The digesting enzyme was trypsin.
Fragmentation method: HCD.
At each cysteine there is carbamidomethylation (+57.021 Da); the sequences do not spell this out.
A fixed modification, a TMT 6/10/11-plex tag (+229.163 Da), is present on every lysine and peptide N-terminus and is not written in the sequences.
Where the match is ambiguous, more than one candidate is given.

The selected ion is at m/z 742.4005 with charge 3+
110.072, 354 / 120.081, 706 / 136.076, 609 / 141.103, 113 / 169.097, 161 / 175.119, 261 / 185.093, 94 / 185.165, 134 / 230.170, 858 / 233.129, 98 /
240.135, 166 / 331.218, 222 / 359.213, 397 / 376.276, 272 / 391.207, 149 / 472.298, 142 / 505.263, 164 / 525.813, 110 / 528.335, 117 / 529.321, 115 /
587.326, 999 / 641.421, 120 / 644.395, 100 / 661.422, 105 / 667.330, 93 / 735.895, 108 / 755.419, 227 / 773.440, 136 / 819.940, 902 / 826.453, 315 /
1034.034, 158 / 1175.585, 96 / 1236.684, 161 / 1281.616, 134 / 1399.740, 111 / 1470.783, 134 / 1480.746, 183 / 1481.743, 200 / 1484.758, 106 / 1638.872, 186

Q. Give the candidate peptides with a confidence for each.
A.
  EIDPAAYGEFLEERK, probability 99%

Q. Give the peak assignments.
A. y1 at 376.276, y3 at 661.422, y3^2 at 331.218, y6^2 at 525.813, y8 at 1236.684, y9 at 1399.740, y10 at 1470.783, y10^2 at 735.895, y12 at 1638.872, y12^2 at 819.940, b1 at 359.213, b2 at 472.298, b3 at 587.326, b5 at 755.419, b6 at 826.453, b9 at 1175.585, y3-NH3 at 644.395, y4-NH3 at 773.440, internal-PA-CO at 141.103, internal-PA at 169.097, internal-PAA at 240.135, F immonium at 120.081, Y immonium at 136.076, cleaved tag at 230.170

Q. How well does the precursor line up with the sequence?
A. Compared with the calculated m/z (742.4000), the error amounts to +0.7 ppm.

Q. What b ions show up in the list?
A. b1, b2, b3, b5, b6 and b9.